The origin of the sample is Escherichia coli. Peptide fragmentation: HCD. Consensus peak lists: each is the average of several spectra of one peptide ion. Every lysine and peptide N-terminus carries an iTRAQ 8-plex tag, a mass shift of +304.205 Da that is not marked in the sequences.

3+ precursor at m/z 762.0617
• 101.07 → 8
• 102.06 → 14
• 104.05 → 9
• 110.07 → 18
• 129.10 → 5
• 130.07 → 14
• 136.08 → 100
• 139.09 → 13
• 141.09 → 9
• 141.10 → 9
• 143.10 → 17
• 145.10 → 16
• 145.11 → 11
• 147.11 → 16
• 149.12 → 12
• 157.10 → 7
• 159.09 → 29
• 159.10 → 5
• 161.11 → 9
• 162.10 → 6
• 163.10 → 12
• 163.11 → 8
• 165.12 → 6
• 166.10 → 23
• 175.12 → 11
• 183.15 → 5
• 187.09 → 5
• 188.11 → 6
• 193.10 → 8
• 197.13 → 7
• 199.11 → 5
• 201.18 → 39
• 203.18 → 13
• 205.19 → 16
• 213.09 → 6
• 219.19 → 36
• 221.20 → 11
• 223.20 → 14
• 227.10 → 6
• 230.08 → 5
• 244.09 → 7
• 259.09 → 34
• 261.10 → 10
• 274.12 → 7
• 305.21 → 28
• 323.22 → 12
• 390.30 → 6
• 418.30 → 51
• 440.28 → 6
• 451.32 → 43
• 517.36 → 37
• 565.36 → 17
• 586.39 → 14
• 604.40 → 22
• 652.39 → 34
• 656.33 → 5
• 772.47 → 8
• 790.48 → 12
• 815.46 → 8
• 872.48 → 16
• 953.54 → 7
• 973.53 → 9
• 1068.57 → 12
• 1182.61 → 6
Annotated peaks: 102.06: immonium E; 136.08: immonium Y; 159.09: immonium W; 230.08: internal DN; 244.09: internal NE; 274.12: internal SW; 305.21: tag ion; 390.30: a1; 418.30: b1; 451.32: y1; 517.36: b2; 565.36: y2; 586.39: b3-H2O; 604.40: b3; 652.39: y3; 772.47: b4-H2O; 790.48: b4; 815.46: y4; 872.48: y5; 953.54: b5; 973.53: y6; 1068.57: b6; 1182.61: b7
Proposed sequence: LVSWYDNETGYSNK
ID confidence: 99%
Lower-ranked matches: none close
Modifications: only the fixed ones
Backbone bonds with an ion: 13 of 13
Source protein: Glyceraldehyde-3-phosphate dehydrogenase A (gapA, P0A9B2)
Stretches of unproven order: none